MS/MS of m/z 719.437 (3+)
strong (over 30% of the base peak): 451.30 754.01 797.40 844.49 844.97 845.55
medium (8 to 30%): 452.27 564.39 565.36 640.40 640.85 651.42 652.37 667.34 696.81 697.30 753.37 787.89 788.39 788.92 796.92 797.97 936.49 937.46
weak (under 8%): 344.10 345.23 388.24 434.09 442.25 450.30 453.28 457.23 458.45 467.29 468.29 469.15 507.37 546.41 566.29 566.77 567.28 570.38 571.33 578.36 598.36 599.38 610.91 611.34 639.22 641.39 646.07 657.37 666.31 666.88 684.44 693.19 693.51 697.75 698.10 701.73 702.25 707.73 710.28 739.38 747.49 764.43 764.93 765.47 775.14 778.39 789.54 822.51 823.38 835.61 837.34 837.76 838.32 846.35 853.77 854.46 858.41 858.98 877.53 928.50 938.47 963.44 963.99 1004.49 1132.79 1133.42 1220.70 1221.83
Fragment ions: 451.30 (y1); 564.39 (y2); 651.42 (y3); 764.43 (y4); 610.91 (y8 2+); 788.92 (y12 2+); 837.34 (b5); 936.49 (b6); 640.40 (b9 2+); 697.30 (b10 2+); 753.37 (b11 2+); 797.40 (b12 2+); 546.41 (y2-H2O); 747.49 (y4-NH3); 787.89 (b12-H2O 2+); 565.36 (y2 M+1); 652.37 (y3 M+1); 937.46 (b6 M+1)
Interpretation: [+304.2071]-FQEGAVPVFLLSLK[+304.2071]
Confidence in the match: confident
Modifications: a TMTpro tag on the N-terminus and a TMTpro tag on K14 | Formula: C91[13C]14H168N18[15N]4O25 | Monoisotopic mass: 2155.2902 Da | Share of listed intensity explained: 42% | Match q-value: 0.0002 | Protein's organism: Streptomyces formicae | Observed mass: 2155.289 Da | Residues whose order the peaks leave open: F1-Q2, E3-A5, P7-F9

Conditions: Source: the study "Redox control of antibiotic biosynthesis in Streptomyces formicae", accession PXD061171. Species of origin: Streptomyces formicae. Recorded for this sample: material: whole-cell biomass; medium: SFM agar; time: 5 days growth. The digestion used trypsin. Mass spectrometer: Orbitrap Eclipse. Fragmentation method: CID. Fragment tolerance: 0.5 m/z.